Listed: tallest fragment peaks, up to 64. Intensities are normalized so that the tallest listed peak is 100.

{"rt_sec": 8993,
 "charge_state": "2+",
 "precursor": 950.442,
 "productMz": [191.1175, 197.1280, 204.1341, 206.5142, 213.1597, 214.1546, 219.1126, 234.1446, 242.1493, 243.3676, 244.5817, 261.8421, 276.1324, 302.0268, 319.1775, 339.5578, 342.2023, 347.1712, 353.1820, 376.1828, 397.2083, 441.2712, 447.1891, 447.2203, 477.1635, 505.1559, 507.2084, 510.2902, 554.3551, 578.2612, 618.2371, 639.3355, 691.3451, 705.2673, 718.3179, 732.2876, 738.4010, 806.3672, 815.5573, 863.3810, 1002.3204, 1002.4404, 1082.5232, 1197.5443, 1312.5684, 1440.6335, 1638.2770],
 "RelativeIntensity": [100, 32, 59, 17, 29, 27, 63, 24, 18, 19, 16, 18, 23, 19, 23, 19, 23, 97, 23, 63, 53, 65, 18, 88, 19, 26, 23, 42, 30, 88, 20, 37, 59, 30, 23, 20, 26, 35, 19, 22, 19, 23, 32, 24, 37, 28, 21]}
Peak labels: 204.1341 y2, 376.1828 y4, 447.2203 y5, 578.2612 y6, 691.3451 y7, 806.3672 y8, 1082.5232 y10, 1197.5443 y11, 1312.5684 y12, 1440.6335 y13, 219.1126 b2, 347.1712 b3, 191.1175 a2, 319.1775 a3, 214.1546 int QI-28, 242.1493 int QI, 276.1324 int FQ, 342.2023 int LDI, 507.2084 int DDYL
Shortlist:
1) AFQIQDDYLDIMAGDGK | 0.99
Modifications: none | Explained intensity: 55% | Cleavages seen: 12 of 16 | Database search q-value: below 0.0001 | From protein: Isoprenyl synthetase (CT0256, Q8KFR6) | Position in protein: 214-230 | Observed mass: 1898.869 Da | Stretches of unproven order: A1-F2, Y8-L9, G14-D15, G16-K17

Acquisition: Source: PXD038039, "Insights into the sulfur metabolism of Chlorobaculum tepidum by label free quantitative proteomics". This one is from Chlorobaculum tepidum TLS. The sample: material: whole cell lysate; time: 20 hours post incubation. Proteins were digested with trypsin. Ions fragmented via HCD.